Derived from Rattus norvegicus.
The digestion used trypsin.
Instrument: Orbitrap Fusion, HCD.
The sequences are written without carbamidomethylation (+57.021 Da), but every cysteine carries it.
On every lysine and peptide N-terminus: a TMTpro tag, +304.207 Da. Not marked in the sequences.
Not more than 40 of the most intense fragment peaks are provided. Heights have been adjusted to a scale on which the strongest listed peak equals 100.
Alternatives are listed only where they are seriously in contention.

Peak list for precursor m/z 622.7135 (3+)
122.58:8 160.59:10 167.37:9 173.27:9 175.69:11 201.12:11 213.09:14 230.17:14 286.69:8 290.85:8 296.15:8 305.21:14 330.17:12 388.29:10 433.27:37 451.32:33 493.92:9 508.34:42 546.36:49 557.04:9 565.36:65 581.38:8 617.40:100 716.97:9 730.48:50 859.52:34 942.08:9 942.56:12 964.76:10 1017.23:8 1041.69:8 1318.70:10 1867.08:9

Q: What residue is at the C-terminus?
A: It is lysine (K).

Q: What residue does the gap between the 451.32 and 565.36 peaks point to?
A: The spacing of 114.04 matches asparagine (N), whose residue mass is 114.04.

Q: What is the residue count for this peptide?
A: 11 residues in total.

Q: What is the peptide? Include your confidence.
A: QLALETIDINK
Chance of being right: 99%
Also possible: none found

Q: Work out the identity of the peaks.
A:
451.32	y1 +K
565.36	y2 +N
433.27	b1 +Q
546.36	b2 +L
617.40	b3 +A
730.48	b4 +L
859.52	b5 +E
942.56	b6-H2O
330.17	int TID
305.21	whole tag

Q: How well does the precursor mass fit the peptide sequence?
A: That is an error of +3.6 ppm, since the calculated m/z is 622.7112.

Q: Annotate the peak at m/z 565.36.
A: m/z 565.36 is assigned as y2, that is, the last 2 residues (NK), charge 1+.